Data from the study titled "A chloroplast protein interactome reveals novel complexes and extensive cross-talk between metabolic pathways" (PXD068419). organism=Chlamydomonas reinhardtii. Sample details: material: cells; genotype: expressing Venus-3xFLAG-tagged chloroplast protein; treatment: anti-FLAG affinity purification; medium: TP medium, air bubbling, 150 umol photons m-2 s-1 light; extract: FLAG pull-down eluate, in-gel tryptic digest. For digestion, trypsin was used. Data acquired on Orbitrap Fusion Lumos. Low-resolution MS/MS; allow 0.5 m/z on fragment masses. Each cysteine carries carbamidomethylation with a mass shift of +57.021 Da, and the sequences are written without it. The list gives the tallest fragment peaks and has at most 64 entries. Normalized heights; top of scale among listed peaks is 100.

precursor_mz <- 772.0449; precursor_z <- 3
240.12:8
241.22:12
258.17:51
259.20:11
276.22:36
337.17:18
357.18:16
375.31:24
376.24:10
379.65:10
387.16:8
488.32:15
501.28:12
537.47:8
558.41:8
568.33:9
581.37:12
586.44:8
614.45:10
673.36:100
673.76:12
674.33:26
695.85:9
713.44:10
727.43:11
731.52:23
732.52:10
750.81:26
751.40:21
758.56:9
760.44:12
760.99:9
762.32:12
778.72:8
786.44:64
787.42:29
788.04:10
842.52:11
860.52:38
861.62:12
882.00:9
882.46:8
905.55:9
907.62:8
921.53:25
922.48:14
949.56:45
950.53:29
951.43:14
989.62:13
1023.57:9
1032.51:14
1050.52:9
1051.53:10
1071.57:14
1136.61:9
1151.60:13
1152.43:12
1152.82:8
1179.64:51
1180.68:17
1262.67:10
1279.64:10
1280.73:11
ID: TREGNDLYTEM[Oxidation]KESGVIVEK (99%)
Monoisotopic mass: 2313.1158 Da; Cleavages seen: 13 of 19; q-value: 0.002; Order not shown by the fragments: T1-R2, G4-N5, M11-K12, S14-V16, E19-K20
Interpreted peaks: b6 673.36, b7 786.44, b2 258.17, b10 1179.64, b8 949.56, y8 860.52, y2 276.22, b8 iso1 950.53, b7 iso1 787.42, a8 921.53, y3 375.31, y7 731.52, b6 2+ 337.17, b10 iso1 1180.68, y4 488.32, b9-H2O 1032.51, y8 iso1 861.62, b2-NH3 241.22, y8-H2O 842.52, y7 iso1 732.52, y7-H2O 713.44, y10 2+ 568.33, b9 1050.52, b3 387.16, b5 558.41